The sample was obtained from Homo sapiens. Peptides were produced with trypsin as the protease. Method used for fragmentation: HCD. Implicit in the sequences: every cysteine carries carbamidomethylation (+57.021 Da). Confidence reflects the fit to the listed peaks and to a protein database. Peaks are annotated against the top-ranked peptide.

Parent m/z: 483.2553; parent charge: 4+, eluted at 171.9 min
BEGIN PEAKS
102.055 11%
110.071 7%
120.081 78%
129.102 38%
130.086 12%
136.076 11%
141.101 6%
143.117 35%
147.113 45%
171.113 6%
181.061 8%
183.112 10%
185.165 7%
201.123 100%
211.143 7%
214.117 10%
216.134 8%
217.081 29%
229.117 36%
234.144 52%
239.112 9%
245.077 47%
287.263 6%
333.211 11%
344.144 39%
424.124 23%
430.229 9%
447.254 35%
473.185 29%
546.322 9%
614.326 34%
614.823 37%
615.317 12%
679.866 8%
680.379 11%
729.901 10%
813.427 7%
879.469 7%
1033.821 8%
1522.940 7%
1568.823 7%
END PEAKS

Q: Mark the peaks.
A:
imm E	102.055
imm H	110.071
imm F	120.081
y1-H2O+	129.102
y1-NH3+	130.086
y1+	147.113
a2+	201.123
internal-VN	214.117
y2-H2O+	216.134
internal-DE-CO	217.081
b2+	229.117
y2+	234.144
internal-TH	239.112
internal-DE	245.077
y3+	333.211
b3+	344.144
y4-NH3+	430.229
y4+	447.254
b4+	473.185
y5+	546.322
y11-H2O++	614.326
y11-NH3++	614.823
y12++	679.866

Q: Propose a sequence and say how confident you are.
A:
#1 DLDEVLQTHSVFVNVSK, 0.99